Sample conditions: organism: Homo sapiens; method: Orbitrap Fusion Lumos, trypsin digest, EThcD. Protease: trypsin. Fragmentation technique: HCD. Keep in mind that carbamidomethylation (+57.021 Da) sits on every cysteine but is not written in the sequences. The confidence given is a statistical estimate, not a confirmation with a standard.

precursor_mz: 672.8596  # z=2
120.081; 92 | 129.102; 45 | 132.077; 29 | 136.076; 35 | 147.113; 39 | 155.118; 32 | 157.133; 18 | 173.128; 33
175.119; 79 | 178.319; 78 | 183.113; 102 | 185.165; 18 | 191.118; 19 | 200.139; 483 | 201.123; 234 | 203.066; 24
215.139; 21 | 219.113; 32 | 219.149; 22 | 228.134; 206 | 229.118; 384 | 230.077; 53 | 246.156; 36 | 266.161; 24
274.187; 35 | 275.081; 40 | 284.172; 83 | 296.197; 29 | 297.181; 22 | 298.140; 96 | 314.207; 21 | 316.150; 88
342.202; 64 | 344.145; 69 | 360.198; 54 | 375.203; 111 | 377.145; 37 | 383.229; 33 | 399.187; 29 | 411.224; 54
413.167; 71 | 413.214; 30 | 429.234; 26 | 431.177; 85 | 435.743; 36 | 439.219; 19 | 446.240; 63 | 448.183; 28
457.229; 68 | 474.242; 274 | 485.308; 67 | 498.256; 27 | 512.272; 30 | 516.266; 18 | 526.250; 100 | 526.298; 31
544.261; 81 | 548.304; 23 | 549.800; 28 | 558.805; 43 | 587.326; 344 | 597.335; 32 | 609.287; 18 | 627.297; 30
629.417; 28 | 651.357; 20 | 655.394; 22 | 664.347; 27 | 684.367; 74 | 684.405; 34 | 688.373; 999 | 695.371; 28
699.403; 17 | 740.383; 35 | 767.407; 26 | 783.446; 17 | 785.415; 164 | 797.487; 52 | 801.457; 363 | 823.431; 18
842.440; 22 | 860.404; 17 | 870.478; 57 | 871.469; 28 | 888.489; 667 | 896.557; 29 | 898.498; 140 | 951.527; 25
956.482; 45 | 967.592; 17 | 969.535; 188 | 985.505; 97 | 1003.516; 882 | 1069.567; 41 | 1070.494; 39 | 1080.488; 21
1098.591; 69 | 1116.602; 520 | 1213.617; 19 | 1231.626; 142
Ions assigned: [(175.119, "y1"), (246.156, "y2"), (360.198, "y3"), (474.242, "y4"), (587.326, "y5"), (688.373, "y6"), (801.457, "y7"), (888.489, "y8"), (1003.516, "y9"), (1116.602, "y10"), (558.805, "y10^2"), (1231.626, "y11"), (229.118, "b2"), (342.202, "b3"), (457.229, "b4"), (544.261, "b5"), (871.469, "b8"), (783.446, "y7-H2O"), (870.478, "y8-H2O"), (435.743, "y8-H2O^2"), (1098.591, "y10-H2O"), (549.800, "y10-H2O^2"), (1213.617, "y11-H2O"), (439.219, "b4-H2O"), (526.250, "b5-H2O"), (740.383, "b7-H2O"), (201.123, "a2"), (314.207, "a3"), (429.234, "a4"), (516.266, "a5"), (664.347, "precursor-NH3^2"), (203.066, "int DS"), (215.139, "int LT"), (298.140, "int IDS-H2O"), (316.150, "int IDS"), (344.145, "int DID"), (431.177, "int DIDS")]
Interpretation: LDIDSLTINNAR [99%]
Modified residues: none
Molecular formula: C56H97N17O21
Theoretical neutral mass: 1343.7045 Da
Intensity explained: 64%
Bonds covered: 11 of 11
Likely also present: NIFALTSALEHK, charge 2, m/z 672.37; its peaks: y1 147.113, b2 228.134, y2 284.172, b3 375.203, y3 413.214, b4 446.240, y4 526.298, y5 597.335, y6 684.367, y7 785.415, y8 898.498, y9 969.535